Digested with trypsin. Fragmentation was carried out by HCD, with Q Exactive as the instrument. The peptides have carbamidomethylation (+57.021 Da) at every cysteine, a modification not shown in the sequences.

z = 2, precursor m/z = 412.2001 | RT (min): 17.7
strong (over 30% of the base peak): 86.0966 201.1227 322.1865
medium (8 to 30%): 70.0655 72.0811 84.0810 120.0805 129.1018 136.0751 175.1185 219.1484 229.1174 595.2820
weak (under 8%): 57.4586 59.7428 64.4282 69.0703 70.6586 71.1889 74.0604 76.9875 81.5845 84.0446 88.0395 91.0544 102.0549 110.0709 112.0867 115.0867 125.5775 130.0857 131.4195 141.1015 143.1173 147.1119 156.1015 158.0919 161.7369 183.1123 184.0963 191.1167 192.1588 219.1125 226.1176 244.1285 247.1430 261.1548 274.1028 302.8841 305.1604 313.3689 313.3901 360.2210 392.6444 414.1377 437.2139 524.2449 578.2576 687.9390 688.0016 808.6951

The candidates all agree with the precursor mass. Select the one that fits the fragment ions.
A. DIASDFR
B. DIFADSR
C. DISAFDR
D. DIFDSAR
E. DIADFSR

The answer is DIASDFR, option A. Tally of matched b and y ions: 6 for A, 3 for B, 4 for C, 3 for D and 4 for E.

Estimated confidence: 98%
Labelled peaks:
175.1185	y1
322.1865	y2
437.2139	y3
524.2449	y4
595.2820	y5
229.1174	b2
158.0919	y1-NH3
305.1604	y2-NH3
578.2576	y5-NH3
88.0395	a1
201.1227	a2
274.1028	int. ASD
86.0966	immonium L/I
112.0867	immonium R-NH3
120.0805	immonium F